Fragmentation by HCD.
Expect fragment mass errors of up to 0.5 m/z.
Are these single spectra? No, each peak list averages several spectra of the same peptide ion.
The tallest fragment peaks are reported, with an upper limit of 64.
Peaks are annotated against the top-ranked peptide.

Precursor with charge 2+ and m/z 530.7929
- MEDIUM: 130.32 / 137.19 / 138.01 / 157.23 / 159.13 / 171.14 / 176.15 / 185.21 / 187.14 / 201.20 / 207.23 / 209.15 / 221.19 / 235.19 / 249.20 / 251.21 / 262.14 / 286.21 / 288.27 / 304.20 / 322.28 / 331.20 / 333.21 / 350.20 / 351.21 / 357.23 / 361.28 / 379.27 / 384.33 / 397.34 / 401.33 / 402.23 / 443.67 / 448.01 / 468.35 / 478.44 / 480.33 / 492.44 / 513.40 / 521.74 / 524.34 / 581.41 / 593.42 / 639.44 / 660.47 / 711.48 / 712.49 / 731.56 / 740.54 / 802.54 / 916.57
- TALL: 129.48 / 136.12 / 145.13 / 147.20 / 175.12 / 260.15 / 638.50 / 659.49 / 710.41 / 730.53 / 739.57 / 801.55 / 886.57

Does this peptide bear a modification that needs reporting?
Negative.

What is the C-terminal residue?
Residue: lysine (K).

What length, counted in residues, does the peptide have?
Residue count: 10.

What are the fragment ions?
mz,ion
260.15,y2
397.34,y3
468.35,y4
581.41,y5
638.50,y6
739.57,y7
886.57,y8
175.12,b2
322.28,b3
480.33,b5
593.42,b6
801.55,b8
157.23,b2-H2O
304.20,b3-H2O
147.20,y1 or a2
521.74,parent-H2O²⁺
639.44,y6 13C
740.54,y7 13C
802.54,b8 13C

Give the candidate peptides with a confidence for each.
SSFTGLAHLK
Confidence: near certain, 99%

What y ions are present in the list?
y2, y3, y4, y5, y6, y7 and y8.

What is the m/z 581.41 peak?
m/z 581.41 is assigned as y5, that is, the last 5 residues (LAHLK), charge 1+.

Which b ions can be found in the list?
b2, b3, b5, b6 and b8.